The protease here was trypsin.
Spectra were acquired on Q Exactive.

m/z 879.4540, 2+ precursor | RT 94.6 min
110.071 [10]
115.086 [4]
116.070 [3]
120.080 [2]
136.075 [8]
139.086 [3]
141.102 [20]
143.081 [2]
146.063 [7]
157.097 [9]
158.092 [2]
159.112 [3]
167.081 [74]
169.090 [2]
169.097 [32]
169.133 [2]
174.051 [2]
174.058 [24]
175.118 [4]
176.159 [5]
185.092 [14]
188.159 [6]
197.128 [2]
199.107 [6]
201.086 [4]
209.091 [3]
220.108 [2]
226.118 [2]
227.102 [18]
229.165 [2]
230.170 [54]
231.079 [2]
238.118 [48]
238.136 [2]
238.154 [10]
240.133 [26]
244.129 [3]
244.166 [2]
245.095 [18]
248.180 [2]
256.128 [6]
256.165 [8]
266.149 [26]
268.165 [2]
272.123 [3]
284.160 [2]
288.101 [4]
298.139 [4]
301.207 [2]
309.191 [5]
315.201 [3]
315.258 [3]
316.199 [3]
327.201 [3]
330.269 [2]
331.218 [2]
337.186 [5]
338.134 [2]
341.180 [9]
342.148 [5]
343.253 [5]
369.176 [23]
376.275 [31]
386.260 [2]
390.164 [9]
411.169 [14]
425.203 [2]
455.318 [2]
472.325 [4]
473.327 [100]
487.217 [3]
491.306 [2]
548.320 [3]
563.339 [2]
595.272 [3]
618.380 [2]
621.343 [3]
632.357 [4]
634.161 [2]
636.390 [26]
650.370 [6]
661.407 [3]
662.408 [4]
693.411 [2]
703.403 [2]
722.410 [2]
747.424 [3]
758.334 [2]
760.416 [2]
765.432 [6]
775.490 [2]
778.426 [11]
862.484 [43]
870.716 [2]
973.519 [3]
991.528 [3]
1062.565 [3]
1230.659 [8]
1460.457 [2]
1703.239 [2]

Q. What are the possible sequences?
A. (ac)-MAPSVPAAEPEYPK(tmt)
Match confidence: firm, 99%

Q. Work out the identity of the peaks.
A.
473.327 → y2
230.170 → tag ion
238.118 → int(APS-H2O)
862.484 → y5
376.275 → y1
266.149 → int(PSV-H2O)
636.390 → y3
240.133 → int(PAA)
174.058 → b1
369.176 → int(PAAE)
245.095 → b2
411.169 → b4-H2O
390.164 → int(PEY)
1230.659 → y9
136.075 → immonium Y
146.063 → a1
765.432 → y4
256.128 → int(APS)
342.148 → b3
298.139 → int(AEP)
272.123 → int(AAE)
1062.565 → y7
747.424 → y4-H2O
595.272 → int(PAAEPE)
487.217 → int(PEYP)
991.528 → y6
973.519 → y6-H2O
268.165 → int(VPA)
284.160 → int(PSV)
455.318 → y2-H2O
618.380 → y3-H2O

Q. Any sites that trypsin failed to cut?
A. No.

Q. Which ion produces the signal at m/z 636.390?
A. m/z 636.390 is labelled y3, which refers to the last 3 residues (YPK), charge 1+.

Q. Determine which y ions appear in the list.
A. y1, y2, y3, y4, y5, y6, y7 and y9.

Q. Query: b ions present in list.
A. b1, b2 and b3.